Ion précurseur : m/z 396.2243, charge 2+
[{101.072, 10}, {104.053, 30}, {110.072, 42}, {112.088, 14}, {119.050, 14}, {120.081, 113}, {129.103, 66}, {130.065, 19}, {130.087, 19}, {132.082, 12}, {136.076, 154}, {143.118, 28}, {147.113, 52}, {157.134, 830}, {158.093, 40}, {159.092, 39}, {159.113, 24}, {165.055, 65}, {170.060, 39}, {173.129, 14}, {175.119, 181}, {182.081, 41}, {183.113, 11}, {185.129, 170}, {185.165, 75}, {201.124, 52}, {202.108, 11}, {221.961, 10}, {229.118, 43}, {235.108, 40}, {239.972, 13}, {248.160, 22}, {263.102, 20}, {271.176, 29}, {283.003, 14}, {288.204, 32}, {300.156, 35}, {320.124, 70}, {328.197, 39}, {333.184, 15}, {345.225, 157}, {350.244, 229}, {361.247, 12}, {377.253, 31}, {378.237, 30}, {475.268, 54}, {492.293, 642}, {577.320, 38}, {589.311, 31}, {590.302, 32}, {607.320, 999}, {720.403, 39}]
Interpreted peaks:
m/z 175.119: y1
m/z 288.204: y2
m/z 345.225: y3
m/z 492.293: y4
m/z 607.320: y5
m/z 720.403: y6
m/z 185.129: b2
m/z 300.156: b3
m/z 158.093: y1-NH3
m/z 271.176: y2-NH3
m/z 328.197: y3-NH3
m/z 475.268: y4-NH3
m/z 589.311: y5-H2O
m/z 157.134: a2
m/z 201.124: internal LD-CO
m/z 229.118: internal LD
m/z 235.108: internal DF-CO
m/z 263.102: internal DF
m/z 320.124: internal DFG
m/z 112.088: R-NH3 immonium
m/z 120.081: F immonium
Peptide: ALDFGLR
Confidence in the match: 99%
Other candidates: none found
Mods: none
Molecular formula: C36H58N10O10
Calculated monoisotopic mass: 790.4337 Da
Bond coverage: 6 of 6
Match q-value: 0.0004
Measured neutral mass: 790.434 Da
Residues the ladder does not order: none

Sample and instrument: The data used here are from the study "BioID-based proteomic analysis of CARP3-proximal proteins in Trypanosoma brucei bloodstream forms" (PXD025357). Species of origin: Trypanosoma brucei. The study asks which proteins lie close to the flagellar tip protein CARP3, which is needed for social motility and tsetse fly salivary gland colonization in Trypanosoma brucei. Enzyme used for proteolysis: trypsin. The experiment used Q Exactive as its mass spectrometer. Multiply charged fragments may be listed at their singly charged m/z, since the data were charge-deconvoluted.